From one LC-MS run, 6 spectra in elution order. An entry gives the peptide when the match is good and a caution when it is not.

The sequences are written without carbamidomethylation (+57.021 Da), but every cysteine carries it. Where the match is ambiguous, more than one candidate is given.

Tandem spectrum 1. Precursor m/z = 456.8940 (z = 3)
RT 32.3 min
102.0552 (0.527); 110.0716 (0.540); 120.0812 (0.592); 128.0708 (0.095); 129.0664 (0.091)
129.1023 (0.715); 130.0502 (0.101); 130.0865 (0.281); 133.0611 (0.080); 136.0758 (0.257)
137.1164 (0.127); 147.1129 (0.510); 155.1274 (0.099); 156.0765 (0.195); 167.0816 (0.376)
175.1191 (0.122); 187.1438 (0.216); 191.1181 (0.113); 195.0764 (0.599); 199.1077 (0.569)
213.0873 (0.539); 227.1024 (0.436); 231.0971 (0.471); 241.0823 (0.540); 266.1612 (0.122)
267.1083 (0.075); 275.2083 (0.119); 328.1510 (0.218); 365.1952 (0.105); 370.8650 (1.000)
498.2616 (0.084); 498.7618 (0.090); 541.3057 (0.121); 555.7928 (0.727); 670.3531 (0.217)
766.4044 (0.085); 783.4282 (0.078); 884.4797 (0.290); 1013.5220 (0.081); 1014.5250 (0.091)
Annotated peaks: y1 (147.1129); y2 (275.2083); y4 (541.3057); y5 (670.3531); y6 (783.4282); y7 (884.4797); y8 (1013.5220); y9²⁺ (555.7928); y9³⁺ (370.8650); y1-H2O (129.1023); y1-NH3 (130.0865); y6-NH3 (766.4044); y8-H2O²⁺ (498.2616); y8-NH3²⁺ (498.7618); b2-H2O (241.0823); a1 (102.0552); a2 (231.0971); a3 (328.1510); int. EP-CO (199.1077); int. EP (227.1024); int. HK (266.1612); int. EH (267.1083); H immonium (110.0716); y8 M+1 (1014.5250)
Proposed sequence: EEPETIEEHKK
ID confidence: 0.99
Modifications: none
Measured neutral mass: 1367.660 Da
Order not shown by the fragments: E8-H9

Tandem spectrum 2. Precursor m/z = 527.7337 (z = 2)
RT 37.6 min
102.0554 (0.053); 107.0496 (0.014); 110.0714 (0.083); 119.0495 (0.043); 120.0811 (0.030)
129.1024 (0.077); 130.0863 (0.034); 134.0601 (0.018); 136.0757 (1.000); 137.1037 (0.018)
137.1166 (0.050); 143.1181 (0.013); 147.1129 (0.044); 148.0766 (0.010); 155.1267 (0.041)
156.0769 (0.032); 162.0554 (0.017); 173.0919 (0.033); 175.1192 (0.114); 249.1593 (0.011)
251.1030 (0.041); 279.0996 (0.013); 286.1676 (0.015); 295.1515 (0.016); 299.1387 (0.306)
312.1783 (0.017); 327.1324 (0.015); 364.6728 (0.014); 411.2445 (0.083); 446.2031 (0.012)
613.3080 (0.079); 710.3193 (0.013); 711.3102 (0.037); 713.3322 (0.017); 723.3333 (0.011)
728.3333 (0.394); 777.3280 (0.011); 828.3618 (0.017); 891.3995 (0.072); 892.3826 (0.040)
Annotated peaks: y1 (175.1192); y2 (312.1783); y3 (411.2445); y5 (613.3080); y6 (728.3333); y6²⁺ (364.6728); y7 (891.3995); y7²⁺ (446.2031); b2 (327.1324); y2-NH3 (295.1515); y6-H2O (710.3193); y6-NH3 (711.3102); a2 (299.1387); int. YN(deam)-CO (251.1030); int. YN(deam) (279.0996); H immonium (110.0714); Y immonium (136.0757)
Proposed sequence: YYN(deam)SDVHR
ID confidence: 0.99
Modifications: deamidation on N3
Measured neutral mass: 1053.453 Da
Order not shown by the fragments: S4-D5

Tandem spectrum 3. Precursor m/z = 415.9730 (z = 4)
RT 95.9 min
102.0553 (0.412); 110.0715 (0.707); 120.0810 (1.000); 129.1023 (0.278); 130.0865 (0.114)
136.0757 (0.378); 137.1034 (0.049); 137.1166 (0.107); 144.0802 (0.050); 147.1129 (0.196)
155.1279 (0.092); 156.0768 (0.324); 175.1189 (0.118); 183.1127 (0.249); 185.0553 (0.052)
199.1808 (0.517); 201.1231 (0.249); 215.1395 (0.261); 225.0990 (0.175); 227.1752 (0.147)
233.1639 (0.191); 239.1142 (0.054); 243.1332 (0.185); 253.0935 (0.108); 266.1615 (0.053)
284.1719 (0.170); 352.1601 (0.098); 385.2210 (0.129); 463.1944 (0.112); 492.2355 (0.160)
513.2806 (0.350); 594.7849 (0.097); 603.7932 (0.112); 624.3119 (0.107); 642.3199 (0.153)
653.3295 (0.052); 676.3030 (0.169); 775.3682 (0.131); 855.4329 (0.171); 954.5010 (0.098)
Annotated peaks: y1 (147.1129); y2 (284.1719); y3 (385.2210); y5 (513.2806); y6 (642.3199); y8 (855.4329); y9 (954.5010); y11²⁺ (603.7932); y12²⁺ (653.3295); b2 (227.1752); y1-H2O (129.1023); y1-NH3 (130.0865); y2-H2O (266.1615); y6-H2O (624.3119); y11-H2O²⁺ (594.7849); a2 (199.1808); int. VN(deam)H (352.1601); E immonium (102.0553); H immonium (110.0715)
Proposed sequence: ILEVN(deam)HVNVEGATHK
ID confidence: 0.98
Modifications: deamidation on N5
Measured neutral mass: 1659.863 Da
Order not shown by the fragments: N5-H6, N8-V9, G11-A12

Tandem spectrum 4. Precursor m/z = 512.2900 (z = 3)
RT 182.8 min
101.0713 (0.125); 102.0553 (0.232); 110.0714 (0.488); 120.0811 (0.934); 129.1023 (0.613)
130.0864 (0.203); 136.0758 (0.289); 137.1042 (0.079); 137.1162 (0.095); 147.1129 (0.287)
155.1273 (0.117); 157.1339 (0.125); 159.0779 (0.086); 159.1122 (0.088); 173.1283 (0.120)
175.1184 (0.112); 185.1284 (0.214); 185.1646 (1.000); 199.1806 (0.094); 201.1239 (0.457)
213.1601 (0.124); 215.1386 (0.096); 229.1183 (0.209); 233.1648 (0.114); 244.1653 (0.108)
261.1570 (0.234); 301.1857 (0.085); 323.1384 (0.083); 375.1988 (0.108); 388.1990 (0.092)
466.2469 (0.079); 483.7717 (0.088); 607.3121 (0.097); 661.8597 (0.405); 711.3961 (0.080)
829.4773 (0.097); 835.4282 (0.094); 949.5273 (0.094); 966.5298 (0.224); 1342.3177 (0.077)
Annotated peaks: y1 (147.1129); y2 (261.1570); y3 (375.1988); y5²⁺ (301.1857); y7 (829.4773); y8 (966.5298); y8²⁺ (483.7717); y11²⁺ (661.8597); y12²⁺ (711.3961); b2 (213.1601); y1-H2O (129.1023); y1-NH3 (130.0864); y8-NH3 (949.5273); a2 (185.1646); int. N(deam)L-CO (201.1239); int. N(deam)L (229.1183); Q immonium (101.0713); H immonium (110.0714)
Proposed sequence: LVN(deam)LQHLDLLNNK
ID confidence: 0.60
Also possible: LVNLQ(deam)HLDLLNNK, 0.40
These differ only in where the modification sits.
Measured neutral mass: 1533.848 Da

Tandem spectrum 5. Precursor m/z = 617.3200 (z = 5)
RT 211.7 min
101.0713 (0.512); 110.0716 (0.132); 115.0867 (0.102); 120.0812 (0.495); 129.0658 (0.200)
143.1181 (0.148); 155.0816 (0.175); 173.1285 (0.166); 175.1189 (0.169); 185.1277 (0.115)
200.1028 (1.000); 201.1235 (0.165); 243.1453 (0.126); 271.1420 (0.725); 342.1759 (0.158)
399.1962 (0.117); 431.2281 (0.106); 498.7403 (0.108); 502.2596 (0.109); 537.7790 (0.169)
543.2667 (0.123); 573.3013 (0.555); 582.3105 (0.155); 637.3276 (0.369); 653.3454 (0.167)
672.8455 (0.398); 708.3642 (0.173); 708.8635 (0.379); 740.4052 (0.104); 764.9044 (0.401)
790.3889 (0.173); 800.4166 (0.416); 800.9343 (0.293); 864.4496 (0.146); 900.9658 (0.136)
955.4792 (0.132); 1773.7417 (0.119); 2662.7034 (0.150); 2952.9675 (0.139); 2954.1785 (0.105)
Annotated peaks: y1 (175.1189); y5 (582.3105); y6 (653.3454); y8²⁺ (431.2281); y10²⁺ (502.2596); y11²⁺ (537.7790); y12²⁺ (573.3013); y13²⁺ (637.3276); y14²⁺ (672.8455); y15²⁺ (708.3642); y16²⁺ (764.9044); y17²⁺ (800.4166); y18²⁺ (864.4496); b2 (129.0658); b3 (200.1028); b4 (271.1420); b5 (399.1962); y20-NH3²⁺ (955.4792); a2 (101.0713); a4 (243.1453); int. TV-CO (173.1285); int. AL (185.1277); int. TV (201.1235); int. AAAQ (342.1759); H immonium (110.0716); y15²⁺ M+1 (708.8635)
Proposed sequence: GAAAQGQTQTVAAQAQALAAQAAAAAHAAQAHR isolated at M+1
ID confidence: 0.75
Also possible: GAAAQGQTQ(deam)TVAAQAQALAAQAAAAAHAAQAHR, 0.05; GAAAQGQ(deam)TQTVAAQAQALAAQAAAAAHAAQAHR, 0.05
Measured neutral mass: 3081.564 Da (M+1 peak)

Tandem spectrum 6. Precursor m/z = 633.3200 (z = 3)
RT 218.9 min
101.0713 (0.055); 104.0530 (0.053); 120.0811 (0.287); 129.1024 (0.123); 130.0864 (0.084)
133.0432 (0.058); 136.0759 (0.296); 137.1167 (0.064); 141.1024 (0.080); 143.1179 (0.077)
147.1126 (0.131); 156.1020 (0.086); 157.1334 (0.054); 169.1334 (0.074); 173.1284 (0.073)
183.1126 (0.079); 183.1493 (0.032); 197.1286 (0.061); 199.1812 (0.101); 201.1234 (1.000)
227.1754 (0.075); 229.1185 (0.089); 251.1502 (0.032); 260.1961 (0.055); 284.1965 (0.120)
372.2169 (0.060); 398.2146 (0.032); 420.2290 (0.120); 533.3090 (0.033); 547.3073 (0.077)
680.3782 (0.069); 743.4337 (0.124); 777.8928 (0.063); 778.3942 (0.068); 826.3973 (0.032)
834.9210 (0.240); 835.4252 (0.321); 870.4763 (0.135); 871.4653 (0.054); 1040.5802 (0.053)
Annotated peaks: y1 (147.1126); y2 (260.1961); y3 (420.2290); y4 (533.3090); y5 (680.3782); y12²⁺ (777.8928); y13²⁺ (834.9210); b2 (229.1185); y1-H2O (129.1024); y1-NH3 (130.0864); y13-NH3²⁺ (826.3973); a2 (201.1234); Q immonium (101.0713); M immonium (104.0530); F immonium (120.0811); C(cam) immonium (133.0432); y12²⁺ M+1 (778.3942); y13²⁺ M+1 (835.4252)
Proposed sequence: DINFRPQMSQFLCLK isolated at M+1
ID confidence: 0.90
Modifications: only the fixed ones
Measured neutral mass: 1896.938 Da (M+1 peak)
Order not shown by the fragments: D1-I2, F4-Q10

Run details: The sample comes from Homo sapiens. Experimental condition: material: formalin-fixed paraffin-embedded tumor tissue; clinical group: diffuse large B-cell lymphoma; mixed: patient tumor and super-SILAC cell line standard; extract: tryptic peptides, strong anion exchange fractionation. The sample was digested using trypsin. Ion dissociation was performed by HCD.